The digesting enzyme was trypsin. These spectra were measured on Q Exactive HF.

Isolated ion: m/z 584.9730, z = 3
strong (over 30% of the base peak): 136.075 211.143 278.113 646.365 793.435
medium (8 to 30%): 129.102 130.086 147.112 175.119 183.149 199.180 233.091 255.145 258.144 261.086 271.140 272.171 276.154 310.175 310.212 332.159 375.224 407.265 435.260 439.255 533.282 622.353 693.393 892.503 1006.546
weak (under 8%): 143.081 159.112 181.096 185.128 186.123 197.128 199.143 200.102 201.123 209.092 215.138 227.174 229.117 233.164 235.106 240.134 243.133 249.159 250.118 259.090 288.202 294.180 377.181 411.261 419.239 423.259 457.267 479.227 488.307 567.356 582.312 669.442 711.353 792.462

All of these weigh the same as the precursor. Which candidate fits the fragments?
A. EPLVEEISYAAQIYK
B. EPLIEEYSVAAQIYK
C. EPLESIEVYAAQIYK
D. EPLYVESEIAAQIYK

(B)
Matching b and y ions: 6 for A, 8 for B, 5 for C and 5 for D.

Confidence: 0.99
Interpreted peaks: y1-H2O at 129.102; y1-NH3 at 130.086; Imm-Y at 136.075; y1 at 147.112; b2-H2O at 209.092; int(SVA-H2O) at 240.134; int(SVA) at 258.144; int(AAQ) at 271.140; y2 at 310.175; y3 at 423.259; b4-H2O at 435.260; b5 at 582.312; y5 at 622.353; y6 at 693.393; b6 at 711.353; y7 at 792.462